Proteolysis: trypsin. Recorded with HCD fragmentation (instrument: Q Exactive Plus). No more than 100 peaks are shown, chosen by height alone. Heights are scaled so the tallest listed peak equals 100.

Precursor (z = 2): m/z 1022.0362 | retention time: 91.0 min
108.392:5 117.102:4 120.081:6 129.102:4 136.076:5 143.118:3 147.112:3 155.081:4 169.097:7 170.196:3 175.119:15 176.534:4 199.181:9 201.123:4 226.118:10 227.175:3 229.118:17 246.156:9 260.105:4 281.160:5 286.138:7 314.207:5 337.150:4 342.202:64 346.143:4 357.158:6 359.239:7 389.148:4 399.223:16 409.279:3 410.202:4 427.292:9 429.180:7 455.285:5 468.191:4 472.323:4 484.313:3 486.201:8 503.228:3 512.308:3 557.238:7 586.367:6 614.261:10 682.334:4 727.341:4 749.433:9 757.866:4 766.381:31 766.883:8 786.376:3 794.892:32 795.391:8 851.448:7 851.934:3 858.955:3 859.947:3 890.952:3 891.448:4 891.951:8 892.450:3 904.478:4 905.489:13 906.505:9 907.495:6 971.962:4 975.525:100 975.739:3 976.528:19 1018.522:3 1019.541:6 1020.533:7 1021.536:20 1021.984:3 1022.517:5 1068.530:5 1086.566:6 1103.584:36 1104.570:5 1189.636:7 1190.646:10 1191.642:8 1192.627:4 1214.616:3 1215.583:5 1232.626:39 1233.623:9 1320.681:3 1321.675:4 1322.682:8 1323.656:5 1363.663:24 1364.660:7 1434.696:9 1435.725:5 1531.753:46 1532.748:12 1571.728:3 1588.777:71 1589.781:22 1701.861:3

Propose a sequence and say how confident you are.
LDLIGPAMEQPEYNLLAR (confidence 0.99)

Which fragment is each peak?
175.119 [y(1)], 246.156 [y(2)], 359.239 [y(3)], 472.323 [y(4)], 586.367 [y(5)], 749.433 [y(6)], 975.525 [y(8)], 1103.584 [y(9)], 1232.626 [y(10)], 1363.663 [y(11)], 682.334 [y(11)^2], 1434.696 [y(12)], 1531.753 [y(13)], 766.381 [y(13)^2], 1588.777 [y(14)], 794.892 [y(14)^2], 1701.861 [y(15)], 229.118 [b(2)], 342.202 [b(3)], 455.285 [b(4)], 512.308 [b(5)], 1068.530 [b(10)], 1571.728 [b(14)], 1086.566 [y(9)-17], 1214.616 [y(10)-18], 757.866 [y(13)-17^2], 786.376 [y(14)-17^2], 201.123 [a(2)], 314.207 [a(3)], 427.292 [a(4)], 484.313 [a(5)], 155.081 [int GP], 169.097 [int PA], 199.181 [int LI-28], 226.118 [int QP], 227.175 [int LI], 357.158 [int GPAM], 389.148 [int MEQ], 399.223 [int DLIG], 429.180 [int PAME], 486.201 [int MEQP], 557.238 [int PAMEQ], 136.076 [Y immonium], 766.883 [y(13)^2 M+1], 795.391 [y(14)^2 M+1], 976.528 [y(8) M+1], 1233.623 [y(10) M+1], 1364.660 [y(11) M+1], 1532.748 [y(13) M+1], 1589.781 [y(14) M+1]

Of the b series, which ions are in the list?
b2, b3, b4, b5, b10 and b14.

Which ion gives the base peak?
Ion: y(8). m/z: 975.525. Corresponds to the last 8 residues (PEYNLLAR), charge 1+.